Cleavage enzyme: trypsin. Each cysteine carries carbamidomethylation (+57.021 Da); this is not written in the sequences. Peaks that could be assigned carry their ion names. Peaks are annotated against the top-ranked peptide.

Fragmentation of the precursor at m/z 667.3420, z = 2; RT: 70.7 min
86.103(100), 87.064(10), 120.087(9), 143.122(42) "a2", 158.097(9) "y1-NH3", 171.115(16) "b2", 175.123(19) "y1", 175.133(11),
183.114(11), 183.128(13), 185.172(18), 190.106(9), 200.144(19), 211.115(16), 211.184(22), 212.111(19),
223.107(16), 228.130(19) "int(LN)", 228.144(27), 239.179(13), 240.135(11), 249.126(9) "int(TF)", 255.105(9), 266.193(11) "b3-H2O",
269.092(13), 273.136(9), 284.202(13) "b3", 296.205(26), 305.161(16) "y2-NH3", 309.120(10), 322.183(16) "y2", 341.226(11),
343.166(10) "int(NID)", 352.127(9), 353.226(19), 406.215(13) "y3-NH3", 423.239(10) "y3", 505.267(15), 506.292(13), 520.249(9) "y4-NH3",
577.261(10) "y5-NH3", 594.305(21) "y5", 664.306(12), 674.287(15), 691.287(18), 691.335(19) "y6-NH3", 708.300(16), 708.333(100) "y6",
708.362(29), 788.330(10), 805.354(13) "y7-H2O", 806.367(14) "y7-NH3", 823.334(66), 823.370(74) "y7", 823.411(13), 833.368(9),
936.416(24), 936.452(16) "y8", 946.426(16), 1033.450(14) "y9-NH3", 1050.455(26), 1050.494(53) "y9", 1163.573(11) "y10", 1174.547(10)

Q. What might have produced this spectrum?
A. GLLNIDNGNTFR (prob. 99%)

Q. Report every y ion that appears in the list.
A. y1, y2, y3, y5, y6, y7, y8, y9 and y10.

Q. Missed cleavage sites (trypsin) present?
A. Zero missed sites.